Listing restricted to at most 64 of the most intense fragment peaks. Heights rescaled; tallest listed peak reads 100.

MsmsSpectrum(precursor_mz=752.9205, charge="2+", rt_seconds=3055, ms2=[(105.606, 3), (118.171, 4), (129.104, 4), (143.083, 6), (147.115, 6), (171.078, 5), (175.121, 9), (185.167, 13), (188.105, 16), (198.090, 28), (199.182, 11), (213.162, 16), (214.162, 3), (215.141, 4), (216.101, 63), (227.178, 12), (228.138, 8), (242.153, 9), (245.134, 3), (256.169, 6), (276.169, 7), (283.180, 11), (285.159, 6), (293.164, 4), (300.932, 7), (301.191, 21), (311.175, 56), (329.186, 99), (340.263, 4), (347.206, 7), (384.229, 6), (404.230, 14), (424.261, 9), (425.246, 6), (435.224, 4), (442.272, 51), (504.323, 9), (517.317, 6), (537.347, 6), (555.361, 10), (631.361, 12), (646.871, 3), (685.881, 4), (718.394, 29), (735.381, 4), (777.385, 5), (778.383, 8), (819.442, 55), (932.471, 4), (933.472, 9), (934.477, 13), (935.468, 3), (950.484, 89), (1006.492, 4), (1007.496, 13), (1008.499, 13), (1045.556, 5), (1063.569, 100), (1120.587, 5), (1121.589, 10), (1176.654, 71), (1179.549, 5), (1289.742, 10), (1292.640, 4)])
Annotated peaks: 175.121 is y1 | 188.105 is a2 | 198.090 is b2-H2O | 199.182 is internal II-CO | 215.141 is internal TI | 216.101 is b2 | 227.178 is internal II | 228.138 is internal NL | 242.153 is internal LGA | 245.134 is internal IM | 276.169 is y2 | 285.159 is internal NLG | 301.191 is a3 | 311.175 is b3-H2O | 329.186 is b3 | 340.263 is internal III | 347.206 is y3 | 404.230 is y4 | 424.261 is b4-H2O | 425.246 is b4-NH3 | 442.272 is b4 | 517.317 is y5 | 537.347 is b5-H2O | 555.361 is b5 | 631.361 is y6 | 718.394 is y7 | 819.442 is y8 | 932.471 is y9-H2O | 950.484 is y9 | 1045.556 is y10-H2O | 1063.569 is y10 | 1176.654 is y11 | 1289.742 is y12
Proposed sequence: NTIIIMTSNLGATR 99%
Monoisotopic mass: 1503.8079 Da
Precursor mass error: +12.3 ppm
Share of listed intensity explained: 80%
Bonds covered: 12 of 13
Observed mass: 1503.826 Da
Residues whose order the peaks leave open: N1-T2

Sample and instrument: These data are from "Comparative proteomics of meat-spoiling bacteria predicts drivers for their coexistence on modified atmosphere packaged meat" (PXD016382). The sample: material: bacterial cells; medium: meat simulation medium; time: exponential growth phase. Protease for the digest: trypsin. Note that the data were acquired on Q Exactive HF-X with HCD fragmentation.